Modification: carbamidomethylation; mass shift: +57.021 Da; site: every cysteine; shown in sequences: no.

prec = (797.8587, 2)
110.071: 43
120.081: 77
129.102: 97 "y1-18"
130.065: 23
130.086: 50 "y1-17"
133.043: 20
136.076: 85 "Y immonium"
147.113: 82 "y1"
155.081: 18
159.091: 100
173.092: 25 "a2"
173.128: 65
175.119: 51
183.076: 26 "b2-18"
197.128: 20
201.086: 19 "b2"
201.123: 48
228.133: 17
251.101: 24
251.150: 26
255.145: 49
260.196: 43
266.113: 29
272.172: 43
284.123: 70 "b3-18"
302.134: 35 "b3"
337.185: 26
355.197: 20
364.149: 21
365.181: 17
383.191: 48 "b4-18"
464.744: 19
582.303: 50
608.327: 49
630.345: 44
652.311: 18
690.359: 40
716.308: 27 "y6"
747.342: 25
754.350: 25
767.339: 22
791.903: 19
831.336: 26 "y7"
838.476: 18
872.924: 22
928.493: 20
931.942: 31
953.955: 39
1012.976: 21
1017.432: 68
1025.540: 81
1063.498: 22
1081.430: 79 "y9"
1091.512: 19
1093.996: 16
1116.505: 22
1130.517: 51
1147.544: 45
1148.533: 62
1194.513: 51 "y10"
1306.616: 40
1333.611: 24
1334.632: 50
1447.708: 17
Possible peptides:
  EATVLSYDGSMYMK: 0.40
  EATVLSYDGSM(+15.99)FMK: 0.35
  EATVLSYDGSMFM(+15.99)K: 0.15
Neutral mass: 1593.703 Da

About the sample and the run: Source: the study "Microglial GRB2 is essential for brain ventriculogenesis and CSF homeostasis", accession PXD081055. The origin of the sample is Mus musculus. Sample conditions: material: whole brain; genotype: microglia-specific Grb2 knockout (Cx3cr1-Cre Grb2 fl/fl); health: hydrocephalus. Digestion protease: trypsin. MS2 spectra: HCD, acquired on Q Exactive Plus.